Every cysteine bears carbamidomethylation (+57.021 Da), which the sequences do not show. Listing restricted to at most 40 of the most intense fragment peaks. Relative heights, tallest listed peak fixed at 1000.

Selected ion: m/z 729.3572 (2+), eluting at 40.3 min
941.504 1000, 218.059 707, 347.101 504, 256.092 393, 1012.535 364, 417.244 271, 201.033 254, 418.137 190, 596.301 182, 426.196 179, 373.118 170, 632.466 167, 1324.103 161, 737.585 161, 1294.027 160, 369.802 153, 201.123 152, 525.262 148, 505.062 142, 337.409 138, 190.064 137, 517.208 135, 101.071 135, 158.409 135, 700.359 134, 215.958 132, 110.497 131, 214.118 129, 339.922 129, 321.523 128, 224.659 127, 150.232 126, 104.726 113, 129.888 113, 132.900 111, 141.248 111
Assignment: GCEVAPDVNVAAQK
Conf.: fairly high, 90%
Mods: only the fixed ones
Formula: C60H100N18O22S
Theoretical neutral mass: 1456.6980 Da
Matched intensity: 51%
Cleavages seen: 5 of 13
Taxon: Sparus aurata
Residues whose order the peaks leave open: G1-C2, P6-V10, A11-K14
Assigned peaks:
941.504 1000 y9, 218.059 707 b2, 347.101 504 b3, 256.092 393 ?, 1012.535 364 y10, 417.244 271 y4, 201.033 254 ?, 418.137 190 ?, 596.301 182 int. PDVNVA, 426.196 179 int. PDVN, 373.118 170 ?, 632.466 167 ?, 1324.103 161 ?, 737.585 161 ?, 1294.027 160 ?, 369.802 153 ?, 201.123 152 ?, 525.262 148 int. PDVNV, 505.062 142 ?, 337.409 138 ?, 190.064 137 a2, 517.208 135 b5, 101.071 135 immonium Q, 158.409 135 ?, 700.359 134 ?, 215.958 132 ?, 110.497 131 ?, 214.118 129 int. VN, 339.922 129 ?, 321.523 128 ?, 224.659 127 ?, 150.232 126 ?, 104.726 113 ?, 129.888 113 ?, 132.900 111 ?, 141.248 111 ?

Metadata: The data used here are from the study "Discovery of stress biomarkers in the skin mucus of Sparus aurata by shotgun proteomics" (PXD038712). Taxon: Sparus aurata. The sample: material: skin mucus; treatment: hypoxia. Proteins were proteolysed with trypsin. Spectra were acquired on Q Exactive.